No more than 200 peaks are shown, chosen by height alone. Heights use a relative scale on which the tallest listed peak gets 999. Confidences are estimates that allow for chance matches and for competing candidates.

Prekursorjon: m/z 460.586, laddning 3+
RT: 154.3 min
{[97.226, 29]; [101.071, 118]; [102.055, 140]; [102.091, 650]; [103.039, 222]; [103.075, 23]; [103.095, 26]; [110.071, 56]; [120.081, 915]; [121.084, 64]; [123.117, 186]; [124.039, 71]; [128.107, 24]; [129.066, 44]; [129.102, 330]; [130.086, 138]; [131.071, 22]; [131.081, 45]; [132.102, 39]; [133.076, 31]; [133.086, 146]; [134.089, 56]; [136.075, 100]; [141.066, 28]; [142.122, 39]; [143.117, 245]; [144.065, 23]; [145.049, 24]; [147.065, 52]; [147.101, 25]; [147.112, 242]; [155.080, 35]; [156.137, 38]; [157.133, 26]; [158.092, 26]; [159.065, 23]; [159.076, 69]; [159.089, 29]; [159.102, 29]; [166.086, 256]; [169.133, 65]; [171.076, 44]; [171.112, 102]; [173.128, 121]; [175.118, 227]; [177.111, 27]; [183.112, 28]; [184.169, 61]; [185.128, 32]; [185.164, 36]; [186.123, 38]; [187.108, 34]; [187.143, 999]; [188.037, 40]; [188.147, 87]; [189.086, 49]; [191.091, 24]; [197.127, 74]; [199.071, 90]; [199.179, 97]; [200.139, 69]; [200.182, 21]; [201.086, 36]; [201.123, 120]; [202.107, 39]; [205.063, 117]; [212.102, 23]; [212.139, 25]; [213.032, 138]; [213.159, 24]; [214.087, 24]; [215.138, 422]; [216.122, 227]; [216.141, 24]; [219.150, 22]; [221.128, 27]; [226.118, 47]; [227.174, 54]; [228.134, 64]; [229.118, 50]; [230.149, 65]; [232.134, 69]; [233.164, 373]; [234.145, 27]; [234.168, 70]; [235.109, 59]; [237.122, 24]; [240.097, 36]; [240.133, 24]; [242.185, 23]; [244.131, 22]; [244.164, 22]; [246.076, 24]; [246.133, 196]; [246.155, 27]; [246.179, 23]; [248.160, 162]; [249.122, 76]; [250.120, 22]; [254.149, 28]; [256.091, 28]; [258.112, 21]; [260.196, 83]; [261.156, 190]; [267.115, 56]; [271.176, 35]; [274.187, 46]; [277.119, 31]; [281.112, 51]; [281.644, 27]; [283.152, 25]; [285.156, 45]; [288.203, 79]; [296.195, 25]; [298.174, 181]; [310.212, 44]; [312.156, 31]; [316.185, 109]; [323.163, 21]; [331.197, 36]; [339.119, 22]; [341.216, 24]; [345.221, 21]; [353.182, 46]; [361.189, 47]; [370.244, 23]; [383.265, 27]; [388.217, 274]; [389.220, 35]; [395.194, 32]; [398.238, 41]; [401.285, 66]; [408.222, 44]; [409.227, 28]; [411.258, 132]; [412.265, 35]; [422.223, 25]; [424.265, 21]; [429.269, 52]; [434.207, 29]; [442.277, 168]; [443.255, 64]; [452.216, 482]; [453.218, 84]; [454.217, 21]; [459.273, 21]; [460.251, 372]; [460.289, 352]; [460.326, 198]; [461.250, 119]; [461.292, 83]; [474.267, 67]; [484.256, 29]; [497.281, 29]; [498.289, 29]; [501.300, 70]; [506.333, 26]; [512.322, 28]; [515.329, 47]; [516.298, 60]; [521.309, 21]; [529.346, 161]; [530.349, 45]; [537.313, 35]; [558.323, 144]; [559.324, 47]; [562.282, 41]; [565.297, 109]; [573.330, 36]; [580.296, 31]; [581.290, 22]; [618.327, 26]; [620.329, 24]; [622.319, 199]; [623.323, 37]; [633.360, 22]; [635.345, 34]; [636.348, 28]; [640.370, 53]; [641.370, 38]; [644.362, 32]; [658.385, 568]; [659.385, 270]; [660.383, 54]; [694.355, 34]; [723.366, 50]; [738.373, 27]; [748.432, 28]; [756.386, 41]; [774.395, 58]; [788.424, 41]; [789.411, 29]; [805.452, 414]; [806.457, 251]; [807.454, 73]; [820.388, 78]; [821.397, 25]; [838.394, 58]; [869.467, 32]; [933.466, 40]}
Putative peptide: TLTLIDTGIGM(+15.99)TK (low, 50%) or TLTIIDTGIGM(+15.99)TK (low, 50%)
These differ only by I and L, which have the same mass.
Neutral mass: 1378.736 Da
Labelled peaks, taking the likeliest candidate:
147.112 → y1
248.160 → y2
395.194 → y3
452.216 → y4
565.297 → y5
283.152 → y5++
622.319 → y6
723.366 → y7
838.394 → y8
215.138 → b2
316.185 → b3
429.269 → b4
129.102 → y1-H2O
130.086 → y1-NH3
230.149 → y2-H2O
331.197 → y3-CH4SO
388.217 → y4-CH4SO
434.207 → y4-H2O
501.300 → y5-CH4SO
558.323 → y6-CH4SO
353.182 → y7-H2O++
774.395 → y8-CH4SO
820.388 → y8-H2O
933.466 → y9-H2O
197.127 → b2-H2O
298.174 → b3-H2O
411.258 → b4-H2O
187.143 → a2
228.134 → int GIG
188.147 → a2 M+1
216.141 → b2 M+1
389.220 → y4-CH4SO M+1
412.265 → b4-H2O M+1
453.218 → y4 M+1
454.217 → y4 M+2
559.324 → y6-CH4SO M+1
623.323 → y6 M+1
821.397 → y8-H2O M+1

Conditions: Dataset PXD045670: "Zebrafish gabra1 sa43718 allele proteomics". The biological material was derived from Danio rerio. Proteomics of whole brain homogenates from zebrafish larvae carrying the gabra1 sa43718 nonsense allele compared with wildtype siblings. Pools of nine brains per genotype with two biological replicates were analysed to find proteins with abnormal expression after loss of gabra1 function. Cleavage enzyme: trypsin. The spectra were recorded on Q Exactive.